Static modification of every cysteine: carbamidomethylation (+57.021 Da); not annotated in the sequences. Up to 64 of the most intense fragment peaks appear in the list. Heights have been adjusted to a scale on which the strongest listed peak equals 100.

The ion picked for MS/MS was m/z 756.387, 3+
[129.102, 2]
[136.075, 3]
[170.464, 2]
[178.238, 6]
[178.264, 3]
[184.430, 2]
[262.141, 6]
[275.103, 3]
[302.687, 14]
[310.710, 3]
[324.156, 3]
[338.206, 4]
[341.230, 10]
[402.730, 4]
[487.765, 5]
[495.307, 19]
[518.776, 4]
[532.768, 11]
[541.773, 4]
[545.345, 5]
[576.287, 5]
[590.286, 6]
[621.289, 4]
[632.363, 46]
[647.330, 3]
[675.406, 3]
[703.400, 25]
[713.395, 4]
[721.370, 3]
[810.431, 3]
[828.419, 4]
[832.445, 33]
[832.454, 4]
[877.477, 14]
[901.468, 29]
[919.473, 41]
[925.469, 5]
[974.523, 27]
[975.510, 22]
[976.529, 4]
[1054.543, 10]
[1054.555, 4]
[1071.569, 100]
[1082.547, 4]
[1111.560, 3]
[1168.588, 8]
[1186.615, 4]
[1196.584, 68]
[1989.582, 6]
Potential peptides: {"RALPGHAESYNPPPEYLLDK": "confident, 99%"}
Matched intensity: 80%; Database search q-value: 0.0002; Source protein: Ribosome biogenesis protein BOP1 homolog (LOC113506586, A0A7E5WWI9); Position in protein: 377-396; Order taken from the database: R1-L3, P4-G5, P14-L18, D19-K20
Identified fragments:
1071.569,y9+
1196.584,b11+
632.363,b6+
919.473,b9+
832.445,b8+
901.468,b9-H2O+
974.523,y8+
703.400,b7+
495.307,b5+
877.477,y7+
532.768,b10-H2O++
1054.543,y9-NH3+
341.230,b3+
1168.588,y10-NH3+
590.286,b11-NH3++
262.141,y2+
487.765,y8++
1082.547,b10+
541.773,b10++
136.075,immonium Y
647.330,b12++
675.406,a7+
324.156,int PPE
129.102,y1-H2O+

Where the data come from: The study's record names Spodoptera frugiperda and Trichoplusia ni. Digest: trypsin. Fragments with a clear isotope pattern were recalculated as singly charged ions.